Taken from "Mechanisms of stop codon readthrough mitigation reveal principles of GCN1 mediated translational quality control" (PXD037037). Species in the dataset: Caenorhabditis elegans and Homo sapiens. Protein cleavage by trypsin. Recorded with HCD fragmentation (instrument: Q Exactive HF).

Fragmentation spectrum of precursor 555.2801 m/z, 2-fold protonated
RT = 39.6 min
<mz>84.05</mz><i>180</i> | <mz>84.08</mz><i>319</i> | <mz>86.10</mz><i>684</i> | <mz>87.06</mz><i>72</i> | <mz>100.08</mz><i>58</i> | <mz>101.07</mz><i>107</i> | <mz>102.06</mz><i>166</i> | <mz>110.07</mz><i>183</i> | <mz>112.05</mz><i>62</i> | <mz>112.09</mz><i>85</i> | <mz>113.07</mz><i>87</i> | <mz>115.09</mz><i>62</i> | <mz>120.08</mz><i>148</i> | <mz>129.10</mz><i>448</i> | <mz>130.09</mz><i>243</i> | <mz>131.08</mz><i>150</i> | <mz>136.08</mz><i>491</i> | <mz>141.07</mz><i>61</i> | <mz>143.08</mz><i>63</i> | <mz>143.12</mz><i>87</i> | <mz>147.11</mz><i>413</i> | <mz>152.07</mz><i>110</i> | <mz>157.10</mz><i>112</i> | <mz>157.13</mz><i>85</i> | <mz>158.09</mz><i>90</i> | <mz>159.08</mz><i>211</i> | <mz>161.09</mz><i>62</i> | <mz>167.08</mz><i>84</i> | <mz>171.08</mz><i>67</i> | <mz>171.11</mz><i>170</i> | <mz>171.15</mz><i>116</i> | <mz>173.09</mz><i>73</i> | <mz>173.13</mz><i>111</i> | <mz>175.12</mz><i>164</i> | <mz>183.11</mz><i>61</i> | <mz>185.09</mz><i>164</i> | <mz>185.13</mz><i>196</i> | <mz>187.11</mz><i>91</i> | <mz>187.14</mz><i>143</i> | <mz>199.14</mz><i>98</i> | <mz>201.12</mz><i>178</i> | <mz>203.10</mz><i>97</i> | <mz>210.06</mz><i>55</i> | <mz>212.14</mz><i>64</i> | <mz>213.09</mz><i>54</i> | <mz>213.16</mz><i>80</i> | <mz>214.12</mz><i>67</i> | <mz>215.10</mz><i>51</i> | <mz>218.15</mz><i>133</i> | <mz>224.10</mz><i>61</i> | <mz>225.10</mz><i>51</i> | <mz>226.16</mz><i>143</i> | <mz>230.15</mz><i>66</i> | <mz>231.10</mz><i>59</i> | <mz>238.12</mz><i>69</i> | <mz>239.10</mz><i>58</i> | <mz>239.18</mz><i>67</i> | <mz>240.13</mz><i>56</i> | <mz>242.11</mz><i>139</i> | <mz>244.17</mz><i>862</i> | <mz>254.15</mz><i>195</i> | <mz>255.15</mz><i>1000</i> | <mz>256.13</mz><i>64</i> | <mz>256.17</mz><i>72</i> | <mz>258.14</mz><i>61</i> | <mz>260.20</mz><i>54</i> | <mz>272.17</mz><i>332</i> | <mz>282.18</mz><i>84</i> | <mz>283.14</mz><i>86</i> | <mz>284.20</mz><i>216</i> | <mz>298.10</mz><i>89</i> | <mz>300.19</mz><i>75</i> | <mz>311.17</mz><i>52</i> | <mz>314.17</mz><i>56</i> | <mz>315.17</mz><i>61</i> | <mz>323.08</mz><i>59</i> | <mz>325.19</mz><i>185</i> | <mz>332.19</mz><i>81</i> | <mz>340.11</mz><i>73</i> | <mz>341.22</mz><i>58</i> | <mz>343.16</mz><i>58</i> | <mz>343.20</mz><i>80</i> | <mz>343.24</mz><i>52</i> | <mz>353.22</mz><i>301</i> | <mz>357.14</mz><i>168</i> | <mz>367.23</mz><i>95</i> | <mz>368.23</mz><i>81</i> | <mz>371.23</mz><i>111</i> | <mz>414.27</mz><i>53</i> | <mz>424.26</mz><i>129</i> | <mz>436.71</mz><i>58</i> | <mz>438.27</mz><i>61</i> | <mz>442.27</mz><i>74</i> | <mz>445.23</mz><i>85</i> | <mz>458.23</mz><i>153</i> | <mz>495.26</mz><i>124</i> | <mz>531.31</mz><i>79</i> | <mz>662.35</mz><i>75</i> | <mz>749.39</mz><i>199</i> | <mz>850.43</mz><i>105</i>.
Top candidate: ASTTSMTSVPK (almost certain)
Modifications: none
Formula: C45H80N12O18S
Calculated monoisotopic mass: 1108.5434 Da
Backbone bonds with an ion: 7 of 10
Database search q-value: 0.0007
Neutral mass: 1108.546 Da
Order not shown by the fragments: A1-S2, T7-V9
Fragment matches: Imm-K-NH3 at 84.08; y(1)-H2O at 129.10; y(1)-NH3 at 130.09; a(2) at 131.08; b(2)-H2O at 141.07; y(1) at 147.11; b(2) at 159.08; y(2)-H2O at 226.16; b(3)-H2O at 242.11; y(2) at 244.17; b(4)-H2O at 343.16; y(5) at 531.31; y(6) at 662.35; y(7) at 749.39; y(8) at 850.43